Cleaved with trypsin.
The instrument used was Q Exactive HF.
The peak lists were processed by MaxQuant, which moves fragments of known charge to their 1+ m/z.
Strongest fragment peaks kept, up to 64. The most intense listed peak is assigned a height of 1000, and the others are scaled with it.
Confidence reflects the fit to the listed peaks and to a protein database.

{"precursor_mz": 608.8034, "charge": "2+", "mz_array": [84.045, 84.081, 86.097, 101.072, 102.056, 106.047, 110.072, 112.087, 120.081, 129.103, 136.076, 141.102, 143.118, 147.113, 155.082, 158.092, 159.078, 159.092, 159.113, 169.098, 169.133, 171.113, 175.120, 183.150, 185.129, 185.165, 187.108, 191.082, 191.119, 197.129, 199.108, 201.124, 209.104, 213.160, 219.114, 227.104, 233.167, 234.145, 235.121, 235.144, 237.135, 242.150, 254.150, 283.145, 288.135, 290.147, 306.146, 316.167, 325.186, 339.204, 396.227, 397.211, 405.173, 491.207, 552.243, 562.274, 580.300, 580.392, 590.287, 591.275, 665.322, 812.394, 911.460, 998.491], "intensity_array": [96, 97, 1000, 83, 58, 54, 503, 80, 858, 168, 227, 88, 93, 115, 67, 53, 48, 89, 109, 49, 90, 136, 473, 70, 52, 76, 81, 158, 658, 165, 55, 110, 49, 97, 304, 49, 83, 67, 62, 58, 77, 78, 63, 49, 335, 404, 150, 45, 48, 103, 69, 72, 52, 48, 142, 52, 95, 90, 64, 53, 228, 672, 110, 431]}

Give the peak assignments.
  86.097 L/I immonium
  112.087 R-17 immonium
  120.081 F immonium
  158.092 y1-17
  159.113 internal SV-28
  169.098 internal SV-18
  175.120 y1
  187.108 internal SV
  191.119 a2
  219.114 b2
  288.135 b3-18
  290.147 y2
  306.146 b3
  405.173 y3
  552.243 y4
  665.322 y5
  812.394 y6
  911.460 y7
  998.491 y8

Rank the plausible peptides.
AFSVFLFDDR
Reliability: confident, 99%
Other possibilities: none found

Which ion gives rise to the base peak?
Peak m/z 86.097 -> L/I immonium: the immonium ion of leucine or isoleucine.

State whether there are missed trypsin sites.
No missed cleavages.